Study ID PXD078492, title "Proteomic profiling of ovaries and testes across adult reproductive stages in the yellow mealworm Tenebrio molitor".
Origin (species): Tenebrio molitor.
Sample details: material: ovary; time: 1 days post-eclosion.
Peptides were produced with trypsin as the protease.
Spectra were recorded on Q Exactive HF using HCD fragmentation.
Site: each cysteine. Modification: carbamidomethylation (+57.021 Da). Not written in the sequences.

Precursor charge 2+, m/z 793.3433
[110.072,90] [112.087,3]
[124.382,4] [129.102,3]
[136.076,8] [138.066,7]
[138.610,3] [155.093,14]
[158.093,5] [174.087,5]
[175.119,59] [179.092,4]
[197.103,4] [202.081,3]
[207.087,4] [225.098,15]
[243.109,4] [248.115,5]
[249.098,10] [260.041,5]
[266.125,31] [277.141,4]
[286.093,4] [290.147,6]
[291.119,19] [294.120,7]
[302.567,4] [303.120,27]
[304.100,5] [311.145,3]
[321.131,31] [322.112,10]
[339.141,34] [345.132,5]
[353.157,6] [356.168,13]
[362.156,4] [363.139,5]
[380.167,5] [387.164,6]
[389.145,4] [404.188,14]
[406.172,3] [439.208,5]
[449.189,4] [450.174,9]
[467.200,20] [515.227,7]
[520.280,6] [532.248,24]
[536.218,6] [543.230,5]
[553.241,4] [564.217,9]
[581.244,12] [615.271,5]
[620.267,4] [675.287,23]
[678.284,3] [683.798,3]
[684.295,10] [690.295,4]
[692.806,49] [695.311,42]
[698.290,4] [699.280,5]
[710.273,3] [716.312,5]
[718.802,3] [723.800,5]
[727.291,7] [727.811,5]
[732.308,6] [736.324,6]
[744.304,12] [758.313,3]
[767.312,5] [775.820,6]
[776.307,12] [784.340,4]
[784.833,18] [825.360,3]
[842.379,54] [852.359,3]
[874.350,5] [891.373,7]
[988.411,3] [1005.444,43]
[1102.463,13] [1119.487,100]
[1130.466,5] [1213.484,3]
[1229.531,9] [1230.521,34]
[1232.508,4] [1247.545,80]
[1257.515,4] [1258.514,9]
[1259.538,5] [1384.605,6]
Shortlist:
  NSHQNYFYQNDR	confident
Molecular formula: C68H92N22O23; Theoretical neutral mass: 1584.6706 Da; Precursor error: +0.9 ppm; Matched intensity: 77%; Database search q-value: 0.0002; Protein's organism: Tenebrio molitor; Order taken from the database: none
Peak assignments:
- 110.072: H immonium
- 112.087: R-17 immonium
- 136.076: Y immonium
- 158.093: y1-17
- 174.087: a2
- 175.119: y1
- 197.103: internal-SH-28
- 202.081: b2
- 207.087: internal-SH-18
- 225.098: internal-SH
- 243.109: internal-QN
- 266.125: internal-HQ
- 290.147: y2
- 311.145: a3
- 321.131: b3-18
- 322.112: b3-17
- 339.141: b3
- 353.157: internal-SHQ
- 380.167: internal-HQN
- 387.164: y3-17
- 404.188: y3
- 406.172: internal-QNY
- 439.208: a4
- 449.189: b4-18
- 450.174: b4-17
- 467.200: b4
- 515.227: y4-17
- 532.248: y4
- 543.230: internal-HQNY
- 553.241: internal-QNYF
- 564.217: b5-17
- 581.244: b5
- 615.271: y9-18^2+
- 678.284: y5-17
- 683.798: y10-18^2+
- 684.295: y10-17^2+
- 692.806: y10^2+
- 695.311: y5
- 716.312: a6
- 727.811: y11-17^2+
- 736.324: y11^2+
- 744.304: b6
- 784.340: prec-18^2+
- 784.833: prec-17^2+
- 825.360: y6-17
- 842.379: y6
- 874.350: b7-17
- 891.373: b7
- 988.411: y7-17
- 1005.444: y7
- 1102.463: y8-17
- 1119.487: y8
- 1229.531: y9-18
- 1230.521: y9-17
- 1247.545: y9
- 1384.605: y10